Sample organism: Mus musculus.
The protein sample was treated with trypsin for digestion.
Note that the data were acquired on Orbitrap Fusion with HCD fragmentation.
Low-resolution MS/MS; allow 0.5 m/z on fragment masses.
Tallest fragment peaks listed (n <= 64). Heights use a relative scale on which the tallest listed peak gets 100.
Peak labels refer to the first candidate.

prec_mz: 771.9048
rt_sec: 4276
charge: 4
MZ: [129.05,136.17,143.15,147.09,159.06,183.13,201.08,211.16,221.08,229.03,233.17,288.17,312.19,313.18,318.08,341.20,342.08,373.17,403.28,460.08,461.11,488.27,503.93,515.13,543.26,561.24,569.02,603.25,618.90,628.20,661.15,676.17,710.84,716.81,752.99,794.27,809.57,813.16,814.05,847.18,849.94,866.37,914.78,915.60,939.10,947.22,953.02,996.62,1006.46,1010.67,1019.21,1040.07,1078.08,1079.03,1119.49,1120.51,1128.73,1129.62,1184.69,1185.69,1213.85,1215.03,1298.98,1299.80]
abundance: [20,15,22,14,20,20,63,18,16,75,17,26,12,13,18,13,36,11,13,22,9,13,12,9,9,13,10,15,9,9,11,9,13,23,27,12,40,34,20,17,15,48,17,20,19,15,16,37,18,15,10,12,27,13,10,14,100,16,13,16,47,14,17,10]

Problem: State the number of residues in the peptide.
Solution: 28 residues long.

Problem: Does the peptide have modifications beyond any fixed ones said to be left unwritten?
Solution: Negative.

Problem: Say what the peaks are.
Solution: 147.09 -> y1 +K; 373.17 -> y3 +PE; 460.08 -> y4 +S; 561.24 -> y5 +T; 676.17 -> y6 +D; 1006.46 -> y9 +TTK; 503.93 -> y9 2+; 1119.49 -> y10 +I; 939.10 -> y17 2+; 996.62 -> y18 2+ +D; 1078.08 -> y19 2+ +Y; 1128.73 -> y20 2+ +T; 752.99 -> y20 3+; 1213.85 -> y22 2+ +GI; 809.57 -> y22 3+; 866.37 -> y24 3+ +GL; 953.02 -> y26 3+ +LF; 229.03 -> b2 +VE; 342.08 -> b3 +L; 1040.07 -> b19 2+; 129.05 -> y1-H2O; 201.08 -> a2; 461.11 -> y4 isotope

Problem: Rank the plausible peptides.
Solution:
* VELFGLGITYDQASTKELITTKDTSPEK, 0.99

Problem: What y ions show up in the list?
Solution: y1, y3, y4, y5, y6, y9, y10, y17, y18, y19, y20, y22, y24 and y26.

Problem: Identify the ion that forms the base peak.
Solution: The ion y20 2+ accounts for m/z 1128.73: the last 20 residues (TYDQASTKELITTKDTSPEK), charge 2+.

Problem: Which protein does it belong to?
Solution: Microtubule-associated protein 2 (Map2, P20357), residues 989 to 1016.